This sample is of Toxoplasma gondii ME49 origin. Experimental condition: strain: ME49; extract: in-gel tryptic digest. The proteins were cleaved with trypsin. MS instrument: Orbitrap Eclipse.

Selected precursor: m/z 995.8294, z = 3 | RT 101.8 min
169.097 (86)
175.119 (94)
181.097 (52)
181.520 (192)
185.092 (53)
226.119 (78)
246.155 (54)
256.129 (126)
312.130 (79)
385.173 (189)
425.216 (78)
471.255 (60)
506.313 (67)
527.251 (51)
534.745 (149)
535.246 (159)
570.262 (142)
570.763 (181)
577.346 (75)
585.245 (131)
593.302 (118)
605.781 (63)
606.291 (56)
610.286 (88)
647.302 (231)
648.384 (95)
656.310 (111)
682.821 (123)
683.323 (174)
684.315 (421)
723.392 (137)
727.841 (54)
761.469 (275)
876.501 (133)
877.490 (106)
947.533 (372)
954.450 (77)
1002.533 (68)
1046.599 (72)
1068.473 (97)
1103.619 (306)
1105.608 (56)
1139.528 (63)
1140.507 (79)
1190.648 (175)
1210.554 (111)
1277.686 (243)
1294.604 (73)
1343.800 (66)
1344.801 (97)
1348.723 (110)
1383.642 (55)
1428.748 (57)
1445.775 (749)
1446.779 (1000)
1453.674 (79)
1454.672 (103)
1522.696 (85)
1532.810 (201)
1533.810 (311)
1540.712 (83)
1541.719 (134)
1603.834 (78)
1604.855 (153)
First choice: SSHLC[Carbamidomethyl]VPTADAATAASPASSGVADLAAFLAR [99%]
Mods: carbamidomethylation on C5
Calculated monoisotopic mass: 2984.4662 Da
Precursor mass error: +0.1 ppm
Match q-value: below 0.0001
Protein: Non-specific serine/threonine protein kinase (TGME49_268370, S8F440)
Protein positions: 756-786
Species: Toxoplasma gondii
Measured neutral mass: 2984.466 Da
Residues whose order the peaks leave open: S1-H3, P7-D10, F28-L29
Fragment assignments:
  169.097 int(PA)
  175.119 y(1)
  185.092 int(SP)
  246.155 y(2)
  256.129 int(ASP)
  312.130 b(3)
  385.173 int(PTAD)
  425.216 b(4)
  506.313 y(4)
  534.745 b(10)++
  535.246 b(10)++ isotope
  570.262 b(11)++
  570.763 b(11)++ isotope
  577.346 y(5)
  585.245 b(5)
  605.781 b(12)++
  647.302 b(13)-H2O++
  648.384 y(6)
  656.310 b(13)++
  682.821 b(14)-H2O++
  683.323 b(14)-H2O++ isotope
  684.315 b(6)
  723.392 y(15)++
  761.469 y(7)
  876.501 y(8)
  947.533 y(9)
  1046.599 y(10)
  1068.473 b(10)
  1103.619 y(11)
  1190.648 y(12)
  1210.554 b(12)
  1277.686 y(13)
  1348.723 y(14)
  1428.748 y(15)-NH3
  1445.775 y(15)
  1446.779 y(15) isotope
  1453.674 b(15)
  1454.672 b(15) isotope
  1522.696 b(16)-H2O
  1532.810 y(16)
  1533.810 y(16) isotope
  1540.712 b(16)
  1541.719 b(16) isotope
  1603.834 y(17)